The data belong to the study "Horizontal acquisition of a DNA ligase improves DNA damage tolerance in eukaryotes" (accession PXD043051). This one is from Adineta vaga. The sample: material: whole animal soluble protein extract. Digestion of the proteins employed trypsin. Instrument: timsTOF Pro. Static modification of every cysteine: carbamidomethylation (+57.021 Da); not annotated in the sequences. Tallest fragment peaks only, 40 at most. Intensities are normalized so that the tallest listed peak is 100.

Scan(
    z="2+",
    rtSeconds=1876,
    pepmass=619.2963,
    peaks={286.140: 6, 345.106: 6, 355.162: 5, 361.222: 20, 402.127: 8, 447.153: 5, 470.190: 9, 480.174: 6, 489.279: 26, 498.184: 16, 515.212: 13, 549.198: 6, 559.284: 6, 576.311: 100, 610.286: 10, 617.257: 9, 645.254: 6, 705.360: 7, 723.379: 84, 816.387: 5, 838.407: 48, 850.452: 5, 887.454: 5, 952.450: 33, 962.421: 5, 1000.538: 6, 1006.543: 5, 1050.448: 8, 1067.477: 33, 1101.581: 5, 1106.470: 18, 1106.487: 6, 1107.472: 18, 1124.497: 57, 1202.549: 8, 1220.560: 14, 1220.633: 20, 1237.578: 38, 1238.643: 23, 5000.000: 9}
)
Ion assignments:
ion	m/z
b3	286.14
internal DND	345.11
y3	361.22
internal GDND	402.13
y4	489.28
b5-NH3	498.18
b5	515.21
y5-NH3	559.28
y5	576.31
parent-H2O 2+	610.29
b6-NH3	645.25
y6	723.38
y7	838.41
y8	952.45
y9-NH3	1050.45
y9	1067.48
y10-H2O	1106.49
y10-NH3	1107.47
y10	1124.50
parent	1237.58
Top candidate: LGDNDFSQSVR (prob. 99%)
Formula: C51H80N16O20 | Theoretical neutral mass: 1236.5735 Da | Error: +3.7 ppm | Explained intensity: 76% | Bonds covered: 8 of 10 | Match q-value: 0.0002 | Observed mass: 1236.578 Da | Order taken from the database: S9-R11